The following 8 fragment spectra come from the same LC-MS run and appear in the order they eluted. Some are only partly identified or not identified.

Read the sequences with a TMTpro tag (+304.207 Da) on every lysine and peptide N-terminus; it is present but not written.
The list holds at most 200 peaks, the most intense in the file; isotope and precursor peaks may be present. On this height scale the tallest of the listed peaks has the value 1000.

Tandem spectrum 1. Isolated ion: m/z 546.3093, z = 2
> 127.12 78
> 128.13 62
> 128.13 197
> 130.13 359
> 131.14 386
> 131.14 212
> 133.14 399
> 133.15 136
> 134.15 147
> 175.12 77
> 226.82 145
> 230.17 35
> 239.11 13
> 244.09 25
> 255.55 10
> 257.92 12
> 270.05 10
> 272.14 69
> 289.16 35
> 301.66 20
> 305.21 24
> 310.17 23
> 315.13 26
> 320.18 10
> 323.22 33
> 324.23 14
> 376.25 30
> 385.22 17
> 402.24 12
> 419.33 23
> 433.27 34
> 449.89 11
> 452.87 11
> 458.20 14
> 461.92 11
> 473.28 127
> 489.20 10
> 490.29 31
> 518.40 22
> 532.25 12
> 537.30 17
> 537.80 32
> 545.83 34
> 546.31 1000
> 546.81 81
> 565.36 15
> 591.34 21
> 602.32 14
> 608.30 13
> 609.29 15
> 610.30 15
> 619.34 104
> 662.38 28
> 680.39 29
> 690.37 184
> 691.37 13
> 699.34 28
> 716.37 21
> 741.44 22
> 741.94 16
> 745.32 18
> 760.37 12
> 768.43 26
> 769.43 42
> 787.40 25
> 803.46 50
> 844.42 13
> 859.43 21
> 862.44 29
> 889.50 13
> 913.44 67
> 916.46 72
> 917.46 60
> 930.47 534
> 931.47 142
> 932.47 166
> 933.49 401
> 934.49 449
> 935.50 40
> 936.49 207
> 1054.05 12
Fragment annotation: 175.12 y1 +R, 289.16 y2 +N, 402.24 y3 +I, 473.28 y4 +A, 602.32 y5 +E, 716.37 y6 +N, 376.25 b1 +A, 490.29 b2 +N, 619.34 b3 +E, 690.37 b4 +A, 803.46 b5 +I, 272.14 y2-NH3, 385.22 y3-NH3, 699.34 y6-NH3, 591.34 a3, 662.38 a4, 537.30 precursor-H2O^2+, 537.80 precursor-NH3^2+, 546.31 precursor^2+, 315.13 internal NEA, 305.21 whole tag, 127.12 reporter, 128.13 reporter, 128.13 reporter, 130.13 reporter, 131.14 reporter, 131.14 reporter, 133.14 reporter, 133.15 reporter, 134.15 reporter, 546.81 precursor^2+ isotope, 691.37 b4 isotope
Best match: ANEAINR - 0.99
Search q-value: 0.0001

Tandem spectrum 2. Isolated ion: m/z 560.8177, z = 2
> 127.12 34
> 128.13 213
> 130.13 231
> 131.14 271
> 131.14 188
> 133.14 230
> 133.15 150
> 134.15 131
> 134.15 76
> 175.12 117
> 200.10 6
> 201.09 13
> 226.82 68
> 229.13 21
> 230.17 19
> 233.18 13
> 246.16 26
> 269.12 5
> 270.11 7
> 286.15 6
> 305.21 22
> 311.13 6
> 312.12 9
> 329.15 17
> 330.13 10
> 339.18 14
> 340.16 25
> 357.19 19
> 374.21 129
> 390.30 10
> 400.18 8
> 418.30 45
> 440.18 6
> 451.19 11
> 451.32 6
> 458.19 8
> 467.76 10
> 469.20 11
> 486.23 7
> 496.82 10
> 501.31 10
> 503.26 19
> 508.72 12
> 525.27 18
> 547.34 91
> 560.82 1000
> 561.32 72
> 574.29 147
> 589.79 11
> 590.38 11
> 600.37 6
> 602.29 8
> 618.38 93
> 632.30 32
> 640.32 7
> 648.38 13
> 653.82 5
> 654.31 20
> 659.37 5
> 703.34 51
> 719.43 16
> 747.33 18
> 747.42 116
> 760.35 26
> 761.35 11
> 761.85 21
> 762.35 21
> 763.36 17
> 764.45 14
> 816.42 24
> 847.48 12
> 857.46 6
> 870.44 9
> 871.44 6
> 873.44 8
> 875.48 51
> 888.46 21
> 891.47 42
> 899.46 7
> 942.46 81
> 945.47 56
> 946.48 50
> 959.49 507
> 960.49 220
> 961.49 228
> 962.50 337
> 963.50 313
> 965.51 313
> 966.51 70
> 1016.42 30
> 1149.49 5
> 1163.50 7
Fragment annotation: 175.12 y1 +R, 246.16 y2 +A, 374.21 y3 +Q, 503.26 y4 +E, 574.29 y5 +A, 703.34 y6 +E, 418.30 b1 +L, 547.34 b2 +E, 618.38 b3 +A, 747.42 b4 +E, 875.48 b5 +Q, 229.13 y2-NH3, 357.19 y3-NH3, 486.23 y4-NH3, 600.37 b3-H2O, 390.30 a1, 590.38 a3, 719.43 a4, 847.48 a5, 560.82 precursor^2+, 311.13 internal AEQ-H2O, 312.12 internal EAE-H2O, 329.15 internal AEQ, 330.13 internal EAE, 400.18 internal AEQA, 458.19 internal EAEQ, 305.21 whole tag, 127.12 reporter, 128.13 reporter, 130.13 reporter, 131.14 reporter, 131.14 reporter, 133.14 reporter, 133.15 reporter, 134.15 reporter, 134.15 reporter, 561.32 precursor^2+ isotope
Best match: LEAEQAR - 0.99
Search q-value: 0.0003

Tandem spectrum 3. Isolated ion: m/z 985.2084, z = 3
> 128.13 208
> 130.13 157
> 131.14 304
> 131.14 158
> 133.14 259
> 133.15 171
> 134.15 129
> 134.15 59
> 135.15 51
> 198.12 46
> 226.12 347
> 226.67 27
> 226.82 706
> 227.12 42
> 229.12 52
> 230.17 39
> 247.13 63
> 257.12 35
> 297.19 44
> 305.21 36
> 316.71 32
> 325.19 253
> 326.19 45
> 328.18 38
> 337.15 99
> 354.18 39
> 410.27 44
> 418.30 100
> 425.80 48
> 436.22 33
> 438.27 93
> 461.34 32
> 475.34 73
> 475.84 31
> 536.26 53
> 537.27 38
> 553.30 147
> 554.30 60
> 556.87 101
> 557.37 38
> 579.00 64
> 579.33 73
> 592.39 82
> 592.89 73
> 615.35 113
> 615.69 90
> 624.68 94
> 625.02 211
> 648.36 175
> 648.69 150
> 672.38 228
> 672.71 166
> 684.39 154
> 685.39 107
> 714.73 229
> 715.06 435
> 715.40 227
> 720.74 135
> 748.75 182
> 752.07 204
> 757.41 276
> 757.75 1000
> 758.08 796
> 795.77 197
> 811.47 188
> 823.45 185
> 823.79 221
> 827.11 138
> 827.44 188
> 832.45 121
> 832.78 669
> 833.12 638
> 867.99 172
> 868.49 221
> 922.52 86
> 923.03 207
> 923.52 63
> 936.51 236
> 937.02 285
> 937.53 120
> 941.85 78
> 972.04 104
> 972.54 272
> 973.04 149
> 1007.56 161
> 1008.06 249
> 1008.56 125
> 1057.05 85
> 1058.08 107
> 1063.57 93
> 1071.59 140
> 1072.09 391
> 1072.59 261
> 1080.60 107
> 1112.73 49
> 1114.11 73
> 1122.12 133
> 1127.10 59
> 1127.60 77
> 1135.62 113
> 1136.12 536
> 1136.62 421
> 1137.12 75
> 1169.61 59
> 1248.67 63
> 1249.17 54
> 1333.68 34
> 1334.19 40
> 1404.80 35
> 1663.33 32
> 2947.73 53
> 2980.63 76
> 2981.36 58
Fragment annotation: 247.13 y2 +DI, 684.39 y6, 1333.68 y12, 418.30 b1 +L, 425.80 b2^2+ +K, 475.34 b3^2+ +V, 1112.73 b4 +Y, 556.87 b4^2+, 592.39 b5^2+ +A, 867.99 b10^2+, 936.51 b11^2+ +H, 972.04 b12^2+ +A, 1007.56 b13^2+ +A, 1071.59 b14^2+ +Q, 1135.62 b15^2+ +Q, 229.12 y2-H2O, 1127.10 b15-NH3^2+, 305.21 whole tag, 128.13 reporter, 130.13 reporter, 131.14 reporter, 131.14 reporter, 133.14 reporter, 133.15 reporter, 134.15 reporter, 134.15 reporter, 135.15 reporter, 475.84 b3^2+ isotope, 557.37 b4^2+ isotope, 592.89 b5^2+ isotope, 685.39 y6 isotope, 868.49 b10^2+ isotope, 937.02 b11^2+ isotope, 937.53 b11^2+ 2nd isotope, 1127.60 b15-NH3^2+ isotope
Best match: LKVYAGNEHNHAAQQPQVLDI - 0.90
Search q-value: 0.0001

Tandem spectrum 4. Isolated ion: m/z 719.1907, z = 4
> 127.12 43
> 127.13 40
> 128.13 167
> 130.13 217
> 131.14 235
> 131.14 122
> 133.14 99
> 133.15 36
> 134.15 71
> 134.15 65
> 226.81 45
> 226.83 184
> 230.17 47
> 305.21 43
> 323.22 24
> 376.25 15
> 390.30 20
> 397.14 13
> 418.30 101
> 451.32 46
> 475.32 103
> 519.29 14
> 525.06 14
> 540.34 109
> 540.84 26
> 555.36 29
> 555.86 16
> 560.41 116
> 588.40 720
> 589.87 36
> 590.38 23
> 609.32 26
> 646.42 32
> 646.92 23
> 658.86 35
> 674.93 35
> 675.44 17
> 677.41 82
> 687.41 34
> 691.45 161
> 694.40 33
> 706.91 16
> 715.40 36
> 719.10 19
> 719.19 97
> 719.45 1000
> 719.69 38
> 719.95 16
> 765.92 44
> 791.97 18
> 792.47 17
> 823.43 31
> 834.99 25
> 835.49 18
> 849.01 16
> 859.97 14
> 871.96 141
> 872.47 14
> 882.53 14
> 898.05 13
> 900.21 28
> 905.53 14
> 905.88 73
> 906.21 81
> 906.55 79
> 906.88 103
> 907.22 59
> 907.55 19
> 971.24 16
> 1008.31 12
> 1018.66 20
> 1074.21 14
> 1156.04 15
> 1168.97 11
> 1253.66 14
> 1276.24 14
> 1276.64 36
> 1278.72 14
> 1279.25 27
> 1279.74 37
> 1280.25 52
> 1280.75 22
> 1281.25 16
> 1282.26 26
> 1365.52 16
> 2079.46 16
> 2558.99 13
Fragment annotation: 451.32 y1 +K, 677.41 y3 +PE, 555.36 y4^2+ +K, 706.91 y7^2+ +STD, 791.97 y9^2+ +GI, 898.05 y11^2+ +VL, 540.34 b5^2+, 589.87 b6^2+ +V, 646.42 b7^2+ +L, 674.93 b8^2+ +G, 719.19 precursor^4+, 305.21 whole tag, 127.12 reporter, 127.13 reporter, 128.13 reporter, 130.13 reporter, 131.14 reporter, 131.14 reporter, 133.14 reporter, 133.15 reporter, 134.15 reporter, 134.15 reporter, 540.84 b5^2+ isotope, 555.86 y4^2+ isotope, 590.38 b6^2+ isotope, 646.92 b7^2+ isotope
Best match: KAGVDVLGISTDKPEK - 0.90
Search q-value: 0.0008

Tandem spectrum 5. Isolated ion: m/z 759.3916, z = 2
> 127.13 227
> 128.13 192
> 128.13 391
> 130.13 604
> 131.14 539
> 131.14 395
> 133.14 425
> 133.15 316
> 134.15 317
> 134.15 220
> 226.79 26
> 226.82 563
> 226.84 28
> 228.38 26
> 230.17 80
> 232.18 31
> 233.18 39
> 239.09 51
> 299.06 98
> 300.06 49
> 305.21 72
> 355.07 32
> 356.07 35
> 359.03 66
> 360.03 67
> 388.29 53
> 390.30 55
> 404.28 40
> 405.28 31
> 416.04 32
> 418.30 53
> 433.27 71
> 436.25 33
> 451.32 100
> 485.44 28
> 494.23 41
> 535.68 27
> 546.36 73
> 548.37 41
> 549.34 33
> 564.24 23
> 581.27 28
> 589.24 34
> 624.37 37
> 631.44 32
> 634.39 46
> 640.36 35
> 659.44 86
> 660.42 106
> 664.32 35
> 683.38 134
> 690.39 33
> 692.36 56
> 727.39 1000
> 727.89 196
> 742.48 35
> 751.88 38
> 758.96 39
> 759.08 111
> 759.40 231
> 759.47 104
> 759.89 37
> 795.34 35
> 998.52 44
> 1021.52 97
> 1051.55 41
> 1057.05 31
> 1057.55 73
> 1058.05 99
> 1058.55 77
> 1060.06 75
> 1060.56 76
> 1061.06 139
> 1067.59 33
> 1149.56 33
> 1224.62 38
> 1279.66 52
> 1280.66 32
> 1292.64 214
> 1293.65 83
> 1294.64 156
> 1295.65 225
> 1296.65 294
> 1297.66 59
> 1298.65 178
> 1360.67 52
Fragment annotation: 494.23 y4, 581.27 y5 +S, 433.27 b1 +Q, 546.36 b2 +L, 659.44 b3 +L, 564.24 y5-NH3, 795.34 y7-CH4SO, 1021.52 y9-CH4SO, 742.48 b4-CH4SO, 405.28 a1, 631.44 a3, 727.39 precursor-CH4SO^2+, 305.21 whole tag, 127.13 reporter, 128.13 reporter, 128.13 reporter, 130.13 reporter, 131.14 reporter, 131.14 reporter, 133.14 reporter, 133.15 reporter, 134.15 reporter, 134.15 reporter, 727.89 precursor-CH4SO^2+ isotope
Best match: QLLM[Oxidation]MSGFDR - 0.55; QLLMM[Oxidation]SGFDR - 0.35
Positional isomers that this scan does not fully resolve.

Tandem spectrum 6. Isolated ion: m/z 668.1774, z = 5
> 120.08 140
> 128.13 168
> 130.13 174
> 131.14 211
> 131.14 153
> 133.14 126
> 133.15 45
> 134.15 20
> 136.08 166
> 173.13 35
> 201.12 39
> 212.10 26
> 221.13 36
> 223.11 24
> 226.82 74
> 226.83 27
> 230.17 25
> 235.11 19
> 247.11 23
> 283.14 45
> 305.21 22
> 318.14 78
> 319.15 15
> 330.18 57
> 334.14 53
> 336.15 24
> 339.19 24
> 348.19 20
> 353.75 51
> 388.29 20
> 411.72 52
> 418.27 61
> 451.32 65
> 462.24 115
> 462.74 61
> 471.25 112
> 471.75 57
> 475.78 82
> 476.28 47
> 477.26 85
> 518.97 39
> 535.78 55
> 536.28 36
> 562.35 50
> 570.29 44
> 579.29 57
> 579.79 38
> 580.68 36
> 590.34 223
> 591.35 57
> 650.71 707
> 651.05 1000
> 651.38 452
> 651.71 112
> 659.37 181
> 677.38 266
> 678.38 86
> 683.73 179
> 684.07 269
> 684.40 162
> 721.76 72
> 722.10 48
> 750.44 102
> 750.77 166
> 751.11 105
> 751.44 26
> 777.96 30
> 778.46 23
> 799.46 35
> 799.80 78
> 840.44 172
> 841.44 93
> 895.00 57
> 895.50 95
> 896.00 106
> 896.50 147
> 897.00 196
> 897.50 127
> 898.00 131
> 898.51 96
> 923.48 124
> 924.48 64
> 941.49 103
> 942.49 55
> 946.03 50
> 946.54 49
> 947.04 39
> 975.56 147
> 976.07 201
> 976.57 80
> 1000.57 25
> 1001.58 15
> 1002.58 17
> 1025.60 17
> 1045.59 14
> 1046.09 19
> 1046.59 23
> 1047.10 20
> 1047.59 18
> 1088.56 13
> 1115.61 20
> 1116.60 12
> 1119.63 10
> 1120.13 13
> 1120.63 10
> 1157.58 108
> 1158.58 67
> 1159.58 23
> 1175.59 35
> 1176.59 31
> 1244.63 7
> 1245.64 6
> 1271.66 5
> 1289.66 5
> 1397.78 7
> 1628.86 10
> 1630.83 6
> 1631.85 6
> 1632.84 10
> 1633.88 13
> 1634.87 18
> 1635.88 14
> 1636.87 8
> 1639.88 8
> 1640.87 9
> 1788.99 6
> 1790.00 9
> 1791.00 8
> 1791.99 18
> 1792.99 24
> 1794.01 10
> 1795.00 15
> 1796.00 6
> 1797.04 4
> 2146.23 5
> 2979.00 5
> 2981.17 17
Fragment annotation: 451.32 y1 +K, 353.75 y3^2+ +VR, 418.27 y4^2+ +E, 475.78 y5^2+ +D, 777.96 y8^2+ +GKD, 518.97 y8^3+, 975.56 y12^2+, 650.71 y12^3+, 683.73 y13^3+ +V, 750.44 y15^3+ +SI, 799.46 y16^3+ +F, 477.26 b2 +DG, 590.34 b3 +I, 677.38 b4 +S, 840.44 b5 +Y, 941.49 b6 +T, 1088.56 b7 +F, 1175.59 b8 +S, 659.37 b4-H2O, 923.48 b6-H2O, 1157.58 b8-H2O, 562.35 a3, 173.13 internal IS-CO, 201.12 internal IS, 212.10 internal PN, 235.11 internal FS, 283.14 internal PNA, 318.14 internal TFS-H2O, 330.18 internal FSI-H2O, 336.15 internal TFS, 348.19 internal FSI, 120.08 F immonium, 136.08 Y immonium, 305.21 whole tag, 128.13 reporter, 130.13 reporter, 131.14 reporter, 131.14 reporter, 133.14 reporter, 133.15 reporter, 134.15 reporter, 319.15 internal TFS-H2O isotope, 476.28 y5^2+ isotope, 591.35 b3 isotope, 651.05 y12^3+ isotope, 651.38 y12^3+ 2nd isotope, 651.71 y12^3+ 3rd isotope, 678.38 b4 isotope, 684.07 y13^3+ isotope, 684.40 y13^3+ 2nd isotope, 750.77 y15^3+ isotope, 751.11 y15^3+ 2nd isotope, 751.44 y15^3+ 3rd isotope, 778.46 y8^2+ isotope, 799.80 y16^3+ isotope, 841.44 b5 isotope, 924.48 b6-H2O isotope, 942.49 b6 isotope, 976.07 y12^2+ isotope, 976.57 y12^2+ 2nd isotope, 1158.58 b8-H2O isotope, 1159.58 b8-H2O 2nd isotope, 1176.59 b8 isotope
Best match: DGISYTFSIVPNALGKDDEVRK - 0.99
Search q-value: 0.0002

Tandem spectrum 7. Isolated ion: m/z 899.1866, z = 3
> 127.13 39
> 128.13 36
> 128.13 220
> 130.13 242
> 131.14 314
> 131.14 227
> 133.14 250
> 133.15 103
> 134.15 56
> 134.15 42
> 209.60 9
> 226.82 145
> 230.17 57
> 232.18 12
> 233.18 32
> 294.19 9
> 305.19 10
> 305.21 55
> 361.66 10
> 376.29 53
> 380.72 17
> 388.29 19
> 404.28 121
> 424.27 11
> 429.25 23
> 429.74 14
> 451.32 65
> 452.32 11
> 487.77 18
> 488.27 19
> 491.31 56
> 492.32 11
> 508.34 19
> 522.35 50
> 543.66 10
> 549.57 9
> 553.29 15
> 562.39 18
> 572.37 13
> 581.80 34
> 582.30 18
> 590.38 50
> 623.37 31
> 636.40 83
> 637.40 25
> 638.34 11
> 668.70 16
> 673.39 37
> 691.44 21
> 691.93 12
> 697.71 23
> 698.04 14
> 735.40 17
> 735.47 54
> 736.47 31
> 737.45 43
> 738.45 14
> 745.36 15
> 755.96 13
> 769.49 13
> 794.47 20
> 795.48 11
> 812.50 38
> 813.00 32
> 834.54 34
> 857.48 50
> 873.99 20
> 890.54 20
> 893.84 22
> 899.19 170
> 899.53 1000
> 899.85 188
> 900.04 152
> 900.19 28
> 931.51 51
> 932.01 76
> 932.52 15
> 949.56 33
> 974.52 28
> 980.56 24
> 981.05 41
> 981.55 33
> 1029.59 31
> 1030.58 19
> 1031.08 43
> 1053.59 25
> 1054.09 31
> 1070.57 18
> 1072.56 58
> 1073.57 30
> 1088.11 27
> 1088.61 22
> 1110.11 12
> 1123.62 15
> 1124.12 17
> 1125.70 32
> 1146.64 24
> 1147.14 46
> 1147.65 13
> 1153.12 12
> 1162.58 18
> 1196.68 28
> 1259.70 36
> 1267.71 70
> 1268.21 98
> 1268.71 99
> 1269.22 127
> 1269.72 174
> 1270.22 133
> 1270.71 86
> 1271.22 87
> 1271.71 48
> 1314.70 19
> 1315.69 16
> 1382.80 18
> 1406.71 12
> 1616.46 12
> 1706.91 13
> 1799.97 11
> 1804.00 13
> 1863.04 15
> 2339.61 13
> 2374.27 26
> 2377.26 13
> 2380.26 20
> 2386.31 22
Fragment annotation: 451.32 y1 +K, 522.35 y2 +A, 636.40 y3 +N, 735.47 y4 +V, 834.54 y5 +V, 949.56 y6 +D, 691.44 y7^2+ +K, 755.96 y8^2+ +E, 812.50 y9^2+ +L, 1053.59 y13^2+, 1146.64 y15^2+ +SV, 404.28 b1 +V, 491.31 b2 +S, 590.38 b3 +V, 737.45 b4 +F, 794.47 b5 +G, 1072.56 b7 +YD, 1314.70 b9 +LE, 873.99 b10^2+ +K, 931.51 b11^2+ +D, 981.05 b12^2+ +V, 572.37 b3-H2O, 376.29 a1, 562.39 a3, 899.19 precursor^3+, 305.21 whole tag, 127.13 reporter, 128.13 reporter, 128.13 reporter, 130.13 reporter, 131.14 reporter, 131.14 reporter, 133.14 reporter, 133.15 reporter, 134.15 reporter, 134.15 reporter, 452.32 y1 isotope, 492.32 b2 isotope, 637.40 y3 isotope, 736.47 y4 isotope, 738.45 b4 isotope, 795.48 b5 isotope, 813.00 y9^2+ isotope, 932.01 b11^2+ isotope, 932.52 b11^2+ 2nd isotope, 981.55 b12^2+ isotope, 1054.09 y13^2+ isotope, 1073.57 b7 isotope, 1147.14 y15^2+ isotope, 1147.65 y15^2+ 2nd isotope, 1315.69 b9 isotope
Best match: VSVFGYDLEKDVVNAK - 0.99
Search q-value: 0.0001

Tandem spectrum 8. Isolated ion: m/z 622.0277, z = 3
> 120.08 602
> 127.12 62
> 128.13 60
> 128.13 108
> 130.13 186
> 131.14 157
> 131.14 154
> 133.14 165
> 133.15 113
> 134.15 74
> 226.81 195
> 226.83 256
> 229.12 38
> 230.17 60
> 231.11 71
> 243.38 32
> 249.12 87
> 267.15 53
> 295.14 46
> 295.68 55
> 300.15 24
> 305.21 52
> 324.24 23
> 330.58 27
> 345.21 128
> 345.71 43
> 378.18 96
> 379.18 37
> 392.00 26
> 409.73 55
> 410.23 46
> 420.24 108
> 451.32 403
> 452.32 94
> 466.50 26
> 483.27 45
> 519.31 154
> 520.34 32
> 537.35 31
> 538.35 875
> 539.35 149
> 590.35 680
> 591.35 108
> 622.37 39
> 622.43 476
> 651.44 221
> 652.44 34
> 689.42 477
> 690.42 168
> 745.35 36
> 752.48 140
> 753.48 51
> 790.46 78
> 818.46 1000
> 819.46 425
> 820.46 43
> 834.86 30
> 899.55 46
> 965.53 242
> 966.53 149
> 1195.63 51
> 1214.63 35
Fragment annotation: 451.32 y1 +K, 538.35 y2 +S, 651.44 y3 +L, 752.48 y4 +T, 899.55 y5 +F, 420.24 b1 +D, 519.31 b2 +V, 590.35 b3 +A, 689.42 b4 +V, 818.46 b5 +E, 965.53 b6 +F, 520.34 y2-H2O, 1195.63 b8-H2O, 790.46 a5, 229.12 internal VE, 231.11 internal FT-H2O, 249.12 internal FT, 267.15 internal FF-CO, 295.14 internal FF, 300.15 internal AVE, 120.08 F immonium, 305.21 whole tag, 127.12 reporter, 128.13 reporter, 128.13 reporter, 130.13 reporter, 131.14 reporter, 131.14 reporter, 133.14 reporter, 133.15 reporter, 134.15 reporter, 452.32 y1 isotope, 539.35 y2 isotope, 591.35 b3 isotope, 652.44 y3 isotope, 690.42 b4 isotope, 753.48 y4 isotope, 819.46 b5 isotope, 820.46 b5 2nd isotope, 966.53 b6 isotope
Best match: DVAVEFFTLSK - 0.99
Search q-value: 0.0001

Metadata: The peptides come from proteins digested with trypsin. What were the spectra measured on? Orbitrap Fusion Lumos.